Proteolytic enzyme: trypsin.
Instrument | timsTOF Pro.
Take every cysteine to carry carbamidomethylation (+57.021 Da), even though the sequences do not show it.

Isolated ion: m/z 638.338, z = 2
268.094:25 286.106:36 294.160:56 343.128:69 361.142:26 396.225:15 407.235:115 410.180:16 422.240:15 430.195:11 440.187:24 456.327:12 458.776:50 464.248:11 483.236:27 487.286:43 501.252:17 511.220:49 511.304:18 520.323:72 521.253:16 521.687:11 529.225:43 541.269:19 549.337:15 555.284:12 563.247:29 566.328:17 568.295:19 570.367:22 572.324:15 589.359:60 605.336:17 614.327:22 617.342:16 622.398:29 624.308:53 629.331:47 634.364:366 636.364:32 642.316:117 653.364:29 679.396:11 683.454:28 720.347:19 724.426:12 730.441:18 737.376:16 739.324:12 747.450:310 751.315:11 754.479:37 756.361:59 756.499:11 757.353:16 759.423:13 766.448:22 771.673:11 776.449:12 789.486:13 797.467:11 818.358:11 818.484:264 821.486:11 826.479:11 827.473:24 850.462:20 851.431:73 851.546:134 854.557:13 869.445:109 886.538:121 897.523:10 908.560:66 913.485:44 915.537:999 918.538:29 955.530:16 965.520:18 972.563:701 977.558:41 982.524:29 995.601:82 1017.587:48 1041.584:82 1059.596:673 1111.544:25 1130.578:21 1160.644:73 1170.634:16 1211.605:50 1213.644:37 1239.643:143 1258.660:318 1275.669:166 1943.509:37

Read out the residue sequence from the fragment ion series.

Converting the precursor at m/z 638.338 (2+) to neutral mass gives 1274.661 Da.

y series, reading in from the C-terminus, initial value water plus a proton (19.018):
y 407.235: +388.217 = a stretch that the mass alone does not identify
y 520.323: +113.088 = L/I
y 634.364: +114.041 = N
y 747.450: +113.086 = L/I
y 818.484: +71.034 = A
y 915.537: +97.053 = P
y 972.563: +57.026 = G
y 1059.596: +87.033 = S
y 1160.644: +101.048 = T
Taking the last y ion from MH+ leaves 115.02 = D

The b-ion series, read from the N-terminus, with a start of 1.007 (one proton):
b 361.142: +360.135 = a stretch that the mass alone does not identify
b 529.225: +168.083 = possibly A + P (order not shown)
b 642.316: +113.091 = L/I
b 756.361: +114.045 = N
b 869.445: +113.084 = L/I
b 982.524: +113.079 = L/I
End of the b ladder to MH+ - H2O: 275.13 = possibly F + Q, or K + M(+15.99) (order not shown)

Together the steps give DTSGPALNLL<275.13>, with each open stretch written as its mass. Any L could be I.

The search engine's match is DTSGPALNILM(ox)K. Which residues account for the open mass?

275.13: M(ox)K, 275.130 by calculation
The peptide's calculated mass is 1274.654 Da.

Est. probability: 0.99
Peak identities: 286.11: b3-18; 343.13: b4-18; 361.14: b4; 396.23: int(PALN); 407.24: y3; 440.19: b5-18; 511.22: b6-18; 520.32: y4; 529.23: b6; 570.37: y5-64; 617.34: y5-17; 622.40: int(PALNIL); 624.31: b7-18; 629.33: prec-18(2+); 634.36: y5; 642.32: b7; 683.45: y6-64; 739.32: b8-17; 747.45: y6; 756.36: b8; 818.48: y7; 851.43: b9-18; 851.55: y8-64; 869.45: b9; 908.56: y9-64; 915.54: y8; 955.53: y9-17; 972.56: y9; 982.52: b10; 995.60: y10-64; 1041.58: y10-18; 1059.60: y10; 1111.54: b11-18; 1160.64: y11; 1275.67: prec